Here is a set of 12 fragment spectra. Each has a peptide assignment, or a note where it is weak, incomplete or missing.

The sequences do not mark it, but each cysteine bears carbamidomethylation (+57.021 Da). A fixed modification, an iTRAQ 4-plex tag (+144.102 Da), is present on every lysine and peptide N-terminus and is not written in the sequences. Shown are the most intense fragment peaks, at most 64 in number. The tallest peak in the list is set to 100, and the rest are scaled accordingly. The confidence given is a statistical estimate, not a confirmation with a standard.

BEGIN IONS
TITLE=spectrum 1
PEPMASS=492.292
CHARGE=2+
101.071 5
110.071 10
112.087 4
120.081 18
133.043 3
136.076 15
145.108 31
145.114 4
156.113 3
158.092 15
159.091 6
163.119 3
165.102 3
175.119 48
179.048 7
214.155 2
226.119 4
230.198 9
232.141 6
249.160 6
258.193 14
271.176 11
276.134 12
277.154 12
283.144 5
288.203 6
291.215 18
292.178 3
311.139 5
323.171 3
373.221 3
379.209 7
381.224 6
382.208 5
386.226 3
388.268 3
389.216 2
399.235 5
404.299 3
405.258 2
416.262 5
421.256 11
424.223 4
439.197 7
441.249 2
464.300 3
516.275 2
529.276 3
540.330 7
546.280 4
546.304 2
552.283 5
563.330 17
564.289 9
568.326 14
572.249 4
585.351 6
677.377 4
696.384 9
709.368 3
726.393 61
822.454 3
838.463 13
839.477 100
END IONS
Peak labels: 112.087 (immonium R-NH3); 120.081 (immonium F); 136.076 (immonium Y); 145.108 (tag ion); 158.092 (y1-NH3); 175.119 (y1); 230.198 (a1); 258.193 (b1); 271.176 (y2-NH3); 288.203 (y2); 399.235 (y4-NH3); 405.258 (b2); 416.262 (y4); 439.197 (internal-FYAG); 540.330 (a3); 568.326 (b3); 696.384 (b5); 709.368 (y6-NH3); 726.393 (y6)
Candidate: LFYAGLR
Confidence: about even

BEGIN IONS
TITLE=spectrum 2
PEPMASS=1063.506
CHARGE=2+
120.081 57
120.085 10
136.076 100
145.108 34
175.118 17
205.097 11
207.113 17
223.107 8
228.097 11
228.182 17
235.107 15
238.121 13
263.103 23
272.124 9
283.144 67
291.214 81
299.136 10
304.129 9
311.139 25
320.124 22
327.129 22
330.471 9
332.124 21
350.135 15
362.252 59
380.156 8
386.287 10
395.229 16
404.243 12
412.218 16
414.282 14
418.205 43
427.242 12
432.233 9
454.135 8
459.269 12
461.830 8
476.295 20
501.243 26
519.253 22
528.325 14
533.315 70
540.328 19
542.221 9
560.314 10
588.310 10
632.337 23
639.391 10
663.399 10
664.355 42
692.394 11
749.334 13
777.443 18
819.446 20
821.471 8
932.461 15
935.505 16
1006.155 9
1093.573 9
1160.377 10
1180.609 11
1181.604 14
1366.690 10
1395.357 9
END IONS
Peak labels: none
Candidate: unidentified

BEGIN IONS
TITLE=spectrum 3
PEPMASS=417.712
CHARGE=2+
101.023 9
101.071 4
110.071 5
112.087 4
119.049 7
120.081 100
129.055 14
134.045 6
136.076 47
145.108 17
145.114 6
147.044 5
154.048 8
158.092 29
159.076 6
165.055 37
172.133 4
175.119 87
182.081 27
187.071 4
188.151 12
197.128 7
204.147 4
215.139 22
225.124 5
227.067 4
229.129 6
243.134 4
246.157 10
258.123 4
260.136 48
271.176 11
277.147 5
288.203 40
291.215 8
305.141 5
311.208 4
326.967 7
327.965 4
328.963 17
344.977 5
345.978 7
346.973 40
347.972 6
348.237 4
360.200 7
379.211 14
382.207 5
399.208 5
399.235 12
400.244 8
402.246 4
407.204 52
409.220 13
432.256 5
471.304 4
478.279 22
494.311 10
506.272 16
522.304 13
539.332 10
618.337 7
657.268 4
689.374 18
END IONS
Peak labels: none
Candidate: no reliable match

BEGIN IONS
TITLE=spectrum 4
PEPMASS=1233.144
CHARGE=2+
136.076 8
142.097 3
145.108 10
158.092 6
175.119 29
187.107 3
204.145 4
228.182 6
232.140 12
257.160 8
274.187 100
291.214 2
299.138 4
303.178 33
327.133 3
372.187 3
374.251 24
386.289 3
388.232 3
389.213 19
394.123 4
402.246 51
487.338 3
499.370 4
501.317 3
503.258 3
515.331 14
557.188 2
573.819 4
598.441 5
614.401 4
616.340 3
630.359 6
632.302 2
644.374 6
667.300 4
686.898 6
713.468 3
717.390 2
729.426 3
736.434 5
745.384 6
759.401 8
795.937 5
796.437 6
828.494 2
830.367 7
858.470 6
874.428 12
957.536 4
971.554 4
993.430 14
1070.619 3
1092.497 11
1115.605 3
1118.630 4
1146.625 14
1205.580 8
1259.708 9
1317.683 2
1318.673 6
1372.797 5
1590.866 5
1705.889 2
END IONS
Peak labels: none
Candidate: not identified

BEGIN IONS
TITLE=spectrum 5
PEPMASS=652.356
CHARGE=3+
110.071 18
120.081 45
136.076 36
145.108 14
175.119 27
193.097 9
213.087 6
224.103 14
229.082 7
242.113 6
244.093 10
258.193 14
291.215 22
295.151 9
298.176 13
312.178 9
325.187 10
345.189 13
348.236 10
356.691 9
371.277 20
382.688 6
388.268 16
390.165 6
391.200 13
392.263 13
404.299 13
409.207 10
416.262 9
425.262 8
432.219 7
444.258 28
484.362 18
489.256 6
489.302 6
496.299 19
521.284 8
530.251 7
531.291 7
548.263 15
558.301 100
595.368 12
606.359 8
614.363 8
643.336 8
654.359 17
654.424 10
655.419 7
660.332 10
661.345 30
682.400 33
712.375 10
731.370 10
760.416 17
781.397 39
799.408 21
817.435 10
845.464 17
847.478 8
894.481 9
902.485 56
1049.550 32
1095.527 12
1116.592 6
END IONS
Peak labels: none
Candidate: no confident match

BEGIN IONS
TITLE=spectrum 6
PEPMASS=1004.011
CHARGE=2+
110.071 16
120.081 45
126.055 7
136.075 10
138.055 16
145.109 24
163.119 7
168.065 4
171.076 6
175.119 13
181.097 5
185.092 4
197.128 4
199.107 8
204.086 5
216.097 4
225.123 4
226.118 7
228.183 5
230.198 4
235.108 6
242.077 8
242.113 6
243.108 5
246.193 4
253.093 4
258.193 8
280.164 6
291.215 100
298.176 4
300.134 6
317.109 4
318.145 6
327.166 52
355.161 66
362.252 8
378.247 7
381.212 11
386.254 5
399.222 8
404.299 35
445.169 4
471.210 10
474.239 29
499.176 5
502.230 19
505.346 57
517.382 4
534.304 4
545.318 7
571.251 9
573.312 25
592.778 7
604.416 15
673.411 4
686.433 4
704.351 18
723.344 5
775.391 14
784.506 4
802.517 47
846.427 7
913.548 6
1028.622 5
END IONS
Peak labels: none
Candidate: no peptide assigned

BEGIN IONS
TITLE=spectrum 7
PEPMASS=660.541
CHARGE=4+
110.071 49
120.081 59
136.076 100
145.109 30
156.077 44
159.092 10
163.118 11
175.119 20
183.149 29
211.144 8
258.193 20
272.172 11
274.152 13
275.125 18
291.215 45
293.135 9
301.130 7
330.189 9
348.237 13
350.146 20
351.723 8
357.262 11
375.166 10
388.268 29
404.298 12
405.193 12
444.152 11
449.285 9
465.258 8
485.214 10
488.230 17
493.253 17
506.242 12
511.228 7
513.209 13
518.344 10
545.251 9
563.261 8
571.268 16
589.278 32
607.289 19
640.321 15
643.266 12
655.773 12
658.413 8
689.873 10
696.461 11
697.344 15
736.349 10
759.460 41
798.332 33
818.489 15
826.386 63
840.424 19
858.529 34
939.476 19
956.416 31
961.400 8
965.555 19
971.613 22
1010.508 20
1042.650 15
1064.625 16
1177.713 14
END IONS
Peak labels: none
Candidate: no confident match

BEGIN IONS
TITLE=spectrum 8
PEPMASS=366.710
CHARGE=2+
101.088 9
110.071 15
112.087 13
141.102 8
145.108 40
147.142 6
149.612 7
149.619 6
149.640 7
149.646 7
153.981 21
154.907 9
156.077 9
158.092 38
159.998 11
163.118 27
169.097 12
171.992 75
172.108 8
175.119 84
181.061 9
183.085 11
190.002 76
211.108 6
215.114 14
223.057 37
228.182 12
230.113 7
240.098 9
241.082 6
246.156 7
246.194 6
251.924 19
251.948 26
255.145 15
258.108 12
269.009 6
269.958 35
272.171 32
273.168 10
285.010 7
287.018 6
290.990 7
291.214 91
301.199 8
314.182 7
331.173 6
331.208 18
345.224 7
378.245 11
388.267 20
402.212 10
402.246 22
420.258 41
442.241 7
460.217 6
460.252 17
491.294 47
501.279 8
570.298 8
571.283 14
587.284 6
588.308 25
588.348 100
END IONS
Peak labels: none
Candidate: unknown

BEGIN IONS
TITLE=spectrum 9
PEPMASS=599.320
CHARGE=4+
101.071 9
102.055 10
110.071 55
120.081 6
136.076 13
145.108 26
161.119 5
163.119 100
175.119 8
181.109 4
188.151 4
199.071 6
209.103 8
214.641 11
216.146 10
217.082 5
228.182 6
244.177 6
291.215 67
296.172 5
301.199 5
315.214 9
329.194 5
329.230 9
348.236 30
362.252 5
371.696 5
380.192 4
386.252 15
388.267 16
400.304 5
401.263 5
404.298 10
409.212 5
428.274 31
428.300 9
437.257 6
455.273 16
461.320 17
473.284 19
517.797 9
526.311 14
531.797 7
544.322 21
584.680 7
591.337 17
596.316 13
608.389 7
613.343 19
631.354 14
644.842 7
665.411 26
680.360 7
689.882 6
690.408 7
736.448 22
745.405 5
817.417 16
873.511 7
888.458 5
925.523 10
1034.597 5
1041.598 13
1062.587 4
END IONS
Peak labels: none
Candidate: unidentified

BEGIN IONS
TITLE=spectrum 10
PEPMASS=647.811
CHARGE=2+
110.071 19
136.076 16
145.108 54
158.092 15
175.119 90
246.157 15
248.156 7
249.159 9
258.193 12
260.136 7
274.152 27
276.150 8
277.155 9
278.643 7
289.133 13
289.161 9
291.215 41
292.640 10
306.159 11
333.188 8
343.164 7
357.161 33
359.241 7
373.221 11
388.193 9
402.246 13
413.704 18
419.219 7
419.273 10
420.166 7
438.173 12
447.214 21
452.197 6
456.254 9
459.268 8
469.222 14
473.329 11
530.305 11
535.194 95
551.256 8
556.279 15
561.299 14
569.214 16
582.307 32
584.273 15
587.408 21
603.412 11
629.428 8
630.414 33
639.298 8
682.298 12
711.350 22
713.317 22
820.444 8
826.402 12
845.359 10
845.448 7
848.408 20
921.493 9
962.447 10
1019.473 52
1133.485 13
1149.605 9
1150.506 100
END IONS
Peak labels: none
Candidate: no confident match

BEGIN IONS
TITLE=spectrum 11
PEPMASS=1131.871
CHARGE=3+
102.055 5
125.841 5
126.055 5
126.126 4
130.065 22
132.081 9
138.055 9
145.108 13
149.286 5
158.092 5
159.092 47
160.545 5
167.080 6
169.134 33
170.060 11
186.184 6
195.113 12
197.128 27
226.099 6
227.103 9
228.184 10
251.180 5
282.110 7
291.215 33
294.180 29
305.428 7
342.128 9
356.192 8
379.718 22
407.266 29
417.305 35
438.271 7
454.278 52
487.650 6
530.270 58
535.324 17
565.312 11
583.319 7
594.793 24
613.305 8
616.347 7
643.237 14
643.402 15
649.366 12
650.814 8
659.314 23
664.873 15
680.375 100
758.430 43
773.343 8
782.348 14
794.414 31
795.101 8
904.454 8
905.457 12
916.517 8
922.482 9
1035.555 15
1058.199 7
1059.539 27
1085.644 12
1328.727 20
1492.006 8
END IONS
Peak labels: none
Candidate: unassigned

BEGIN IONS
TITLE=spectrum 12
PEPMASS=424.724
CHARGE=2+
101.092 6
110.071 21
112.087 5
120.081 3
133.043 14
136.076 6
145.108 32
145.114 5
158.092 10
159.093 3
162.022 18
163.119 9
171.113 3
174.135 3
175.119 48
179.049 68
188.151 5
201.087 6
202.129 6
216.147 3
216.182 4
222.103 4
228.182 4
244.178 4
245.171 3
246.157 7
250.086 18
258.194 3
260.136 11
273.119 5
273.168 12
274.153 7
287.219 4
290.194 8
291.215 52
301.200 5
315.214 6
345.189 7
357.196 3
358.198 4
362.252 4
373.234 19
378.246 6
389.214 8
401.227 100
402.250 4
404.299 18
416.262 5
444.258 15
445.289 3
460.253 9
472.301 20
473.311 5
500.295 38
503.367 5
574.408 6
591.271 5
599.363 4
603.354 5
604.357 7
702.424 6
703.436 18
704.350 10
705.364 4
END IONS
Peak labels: none
Candidate: no confident match

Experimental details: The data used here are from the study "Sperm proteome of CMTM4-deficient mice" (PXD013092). Derived from Mus musculus. Experimental condition: material: sperm; itraq mix: Cmtm4 knockout and wild type. Digestion: trypsin. The instrument used was Q Exactive.